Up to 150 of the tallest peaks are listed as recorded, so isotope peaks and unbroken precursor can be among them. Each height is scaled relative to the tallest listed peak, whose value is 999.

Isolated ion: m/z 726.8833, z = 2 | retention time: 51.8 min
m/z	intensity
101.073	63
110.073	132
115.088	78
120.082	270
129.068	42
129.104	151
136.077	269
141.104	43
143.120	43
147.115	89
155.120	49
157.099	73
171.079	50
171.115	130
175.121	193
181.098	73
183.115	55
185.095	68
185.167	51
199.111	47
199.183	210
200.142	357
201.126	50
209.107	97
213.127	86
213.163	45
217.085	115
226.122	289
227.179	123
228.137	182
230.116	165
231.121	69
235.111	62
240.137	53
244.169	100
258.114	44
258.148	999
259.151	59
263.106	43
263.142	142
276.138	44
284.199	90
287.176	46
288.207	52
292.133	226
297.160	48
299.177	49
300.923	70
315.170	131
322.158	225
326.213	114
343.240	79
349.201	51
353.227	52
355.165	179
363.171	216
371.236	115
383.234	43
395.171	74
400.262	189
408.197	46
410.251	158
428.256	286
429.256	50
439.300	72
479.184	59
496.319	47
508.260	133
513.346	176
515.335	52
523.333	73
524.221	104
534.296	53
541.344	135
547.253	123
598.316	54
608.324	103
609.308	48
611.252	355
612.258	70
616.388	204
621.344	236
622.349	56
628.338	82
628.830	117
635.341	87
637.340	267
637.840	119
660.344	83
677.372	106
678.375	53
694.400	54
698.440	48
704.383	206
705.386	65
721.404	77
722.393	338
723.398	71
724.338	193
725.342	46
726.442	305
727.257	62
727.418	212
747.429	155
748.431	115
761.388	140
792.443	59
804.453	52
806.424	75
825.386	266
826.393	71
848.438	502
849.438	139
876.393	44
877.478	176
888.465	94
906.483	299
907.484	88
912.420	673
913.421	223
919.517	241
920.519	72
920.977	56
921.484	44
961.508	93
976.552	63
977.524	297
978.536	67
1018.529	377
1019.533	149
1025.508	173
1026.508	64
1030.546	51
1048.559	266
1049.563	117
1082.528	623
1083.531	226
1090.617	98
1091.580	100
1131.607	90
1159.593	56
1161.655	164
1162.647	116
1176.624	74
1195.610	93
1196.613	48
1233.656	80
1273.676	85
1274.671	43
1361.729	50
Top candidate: SGLLGLSTISSDM(ox)R (0.50); or SGLLGISTISSDM(ox)R (0.50)
Measured neutral mass: 1451.752 Da
Annotated peaks for the leading candidate: 175.121 y1 +R, 322.158 y2 +M(ox), 524.221 y4 +SD, 611.252 y5 +S, 724.338 y6 +I, 825.386 y7 +T, 912.420 y8 +S, 1025.508 y9 +L, 1082.528 y10 +G, 1195.610 y11 +L, 598.316 y11(2+), 258.148 b3 +SGL, 371.236 b4 +L, 428.256 b5 +G, 541.344 b6 +L, 1131.607 b12, 547.253 y5-64, 660.344 y6-64, 761.388 y7-64, 961.508 y9-64, 1018.529 y10-64, 240.137 b3-18, 353.227 b4-18, 523.333 b6-18, 343.240 a4, 400.262 a5, 513.346 a6, 284.199 int. GLL, 259.151 b3 M+1, 429.256 b5 M+1, 612.258 y5 M+1, 725.342 y6 M+1, 826.393 y7 M+1, 913.421 y8 M+1, 1019.533 y10-64 M+1, 1026.508 y9 M+1, 1083.531 y10 M+1, 1196.613 y11 M+1
Likely also present: TDFDVELTSAGTAK, 2+, precursor 727.86. Ions: 147.115 y1, 217.085 b2, 479.184 b4, 534.296 y6, 635.341 y7, 748.431 y8, 877.478 y9

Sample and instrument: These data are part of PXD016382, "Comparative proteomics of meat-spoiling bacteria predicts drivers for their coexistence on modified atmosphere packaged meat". Conditions of this sample: material: bacterial cells; medium: meat simulation medium; time: exponential growth phase. enzyme=trypsin. The measurements used Q Exactive HF-X as the mass spectrometer and HCD for fragmentation.